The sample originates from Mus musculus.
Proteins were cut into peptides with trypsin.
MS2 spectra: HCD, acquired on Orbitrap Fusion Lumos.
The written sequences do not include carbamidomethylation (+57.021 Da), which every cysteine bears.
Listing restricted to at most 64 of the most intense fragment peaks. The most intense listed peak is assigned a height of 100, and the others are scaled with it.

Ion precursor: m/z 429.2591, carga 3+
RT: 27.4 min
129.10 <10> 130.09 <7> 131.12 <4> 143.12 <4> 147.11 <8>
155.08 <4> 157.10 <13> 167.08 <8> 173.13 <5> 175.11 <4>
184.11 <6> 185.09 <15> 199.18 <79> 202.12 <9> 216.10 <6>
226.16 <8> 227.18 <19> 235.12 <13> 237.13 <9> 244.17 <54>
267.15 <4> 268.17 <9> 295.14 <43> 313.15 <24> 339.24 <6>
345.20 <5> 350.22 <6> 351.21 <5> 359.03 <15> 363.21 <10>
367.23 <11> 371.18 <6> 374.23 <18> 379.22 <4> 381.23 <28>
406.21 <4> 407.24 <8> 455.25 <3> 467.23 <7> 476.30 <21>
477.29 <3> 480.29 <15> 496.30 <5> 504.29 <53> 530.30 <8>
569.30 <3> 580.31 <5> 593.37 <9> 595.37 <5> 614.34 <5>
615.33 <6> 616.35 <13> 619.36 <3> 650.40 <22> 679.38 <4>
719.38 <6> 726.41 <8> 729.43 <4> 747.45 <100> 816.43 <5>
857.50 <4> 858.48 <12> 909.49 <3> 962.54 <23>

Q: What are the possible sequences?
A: ILPSQPGLVHPK [99%]

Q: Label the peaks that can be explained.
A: y1-H2O at 129.10, y1-NH3 at 130.09, y1 at 147.11, int(PG) at 155.08, int(PS-CO) at 157.10, int(PS-H2O) at 167.08, int(PS) at 185.09, a2 at 199.18, int(SQ) at 216.10, y2-H2O at 226.16, b2 at 227.18, int(HP) at 235.12, int(VH) at 237.13, y2 at 244.17, int(PGL) at 268.17, int(PSQ-H2O) at 295.14, int(PSQ) at 313.15, int(LVH) at 350.22, y3-H2O at 363.21, int(PGLV) at 367.23, y7++ at 374.23, y3 at 381.23, int(GLVH) at 407.24, int(PSQPG) at 467.23, y4 at 480.29, int(PGLVH) at 504.29, y10++ at 530.30, int(PSQPGL) at 580.31, y6 at 650.40, y7 at 747.45, y8-NH3 at 858.48, y9 at 962.54

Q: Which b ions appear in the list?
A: b2.

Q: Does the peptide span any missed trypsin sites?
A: Missed cleavages: none.

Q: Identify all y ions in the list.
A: y1, y2, y3, y4, y6, y7, y9 and y10.

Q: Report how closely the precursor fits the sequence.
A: Error in ppm: 0.0 (calculated m/z 429.2591).